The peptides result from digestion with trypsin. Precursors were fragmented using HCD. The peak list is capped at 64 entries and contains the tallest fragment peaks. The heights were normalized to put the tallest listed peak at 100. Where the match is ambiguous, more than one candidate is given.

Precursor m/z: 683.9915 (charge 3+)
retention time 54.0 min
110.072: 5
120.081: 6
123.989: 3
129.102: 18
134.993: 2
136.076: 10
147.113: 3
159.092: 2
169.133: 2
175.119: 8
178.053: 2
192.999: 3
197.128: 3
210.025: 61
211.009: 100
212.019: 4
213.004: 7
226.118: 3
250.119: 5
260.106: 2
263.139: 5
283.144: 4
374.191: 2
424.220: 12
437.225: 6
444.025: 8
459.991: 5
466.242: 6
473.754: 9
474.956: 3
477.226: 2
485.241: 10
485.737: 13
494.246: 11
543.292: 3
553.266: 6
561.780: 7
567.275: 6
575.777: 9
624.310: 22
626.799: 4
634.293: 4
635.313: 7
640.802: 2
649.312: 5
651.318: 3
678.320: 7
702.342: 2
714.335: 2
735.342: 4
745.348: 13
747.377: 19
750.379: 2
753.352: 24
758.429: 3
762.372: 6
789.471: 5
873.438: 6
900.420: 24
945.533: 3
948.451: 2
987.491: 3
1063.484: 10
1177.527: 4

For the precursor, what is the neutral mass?
From (m/z − 1.00728) × 3 we get 2048.953 Da.

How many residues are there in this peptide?
It contains 17 residues.

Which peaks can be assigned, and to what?
753.352  y7
900.420  y8
624.310  y6
745.348  b6
485.737  b8-NH3^2
494.246  b8^2
136.076  imm. Y
1063.484  y9
485.241  b8-H2O^2
575.777  b9^2
175.119  y1
678.320  prec-NH3^3
437.225  b7^2
466.242  y4
120.081  imm. F
873.438  b7
649.312  b10^2
735.342  y7-H2O
1177.527  y10
543.292  b4
987.491  b8
640.802  b10-NH3^2

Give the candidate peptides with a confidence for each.
- RKEESDKNYFEGTGYAR | 99%